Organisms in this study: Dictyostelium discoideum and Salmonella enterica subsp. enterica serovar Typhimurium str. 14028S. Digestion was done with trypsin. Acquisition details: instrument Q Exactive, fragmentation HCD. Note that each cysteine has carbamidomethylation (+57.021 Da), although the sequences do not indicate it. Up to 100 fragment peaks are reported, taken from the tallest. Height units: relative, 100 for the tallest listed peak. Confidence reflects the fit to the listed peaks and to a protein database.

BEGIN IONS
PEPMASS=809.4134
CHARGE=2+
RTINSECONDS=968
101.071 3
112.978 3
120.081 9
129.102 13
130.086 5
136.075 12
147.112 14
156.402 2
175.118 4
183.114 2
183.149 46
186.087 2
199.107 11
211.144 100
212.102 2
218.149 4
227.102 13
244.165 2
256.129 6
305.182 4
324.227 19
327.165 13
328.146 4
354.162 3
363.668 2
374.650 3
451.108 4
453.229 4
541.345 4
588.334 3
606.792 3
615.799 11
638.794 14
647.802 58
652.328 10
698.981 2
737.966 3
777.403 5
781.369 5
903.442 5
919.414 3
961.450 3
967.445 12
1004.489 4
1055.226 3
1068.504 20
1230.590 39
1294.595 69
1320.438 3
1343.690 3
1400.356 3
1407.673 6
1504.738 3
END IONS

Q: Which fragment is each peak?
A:
mz,ion
147.112,y1 +K
218.149,y2 +A
305.182,y3 +S
652.328,y6 +TM(+15.99)V
781.369,y7 +E
967.445,y8 +W
1068.504,y9 +T
1294.595,y11 +PE
647.802,y11^2
1407.673,y12 +I
1504.738,y13 +P
211.144,b2 +LP
324.227,b3 +I
129.102,y1-18
130.086,y1-17
588.334,y6-64
1230.590,y11-64
615.799,y11-64^2
638.794,y11-18^2
183.149,a2
199.107,internal PE-28
227.102,internal PE

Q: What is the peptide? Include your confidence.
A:
- LPIPETWETM(+15.99)VSAK 99%

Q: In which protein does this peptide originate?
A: WD40 repeat-containing protein (DDB_G0293070, Q54CB5, Dictyostelium discoideum), residues 313 to 326.

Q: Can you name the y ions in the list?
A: y1, y2, y3, y6, y7, y8, y9, y11, y12 and y13.

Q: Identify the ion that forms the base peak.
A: m/z 211.144 is b2: the first 2 residues (LP), charge 1+.

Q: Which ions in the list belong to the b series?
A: b2 and b3.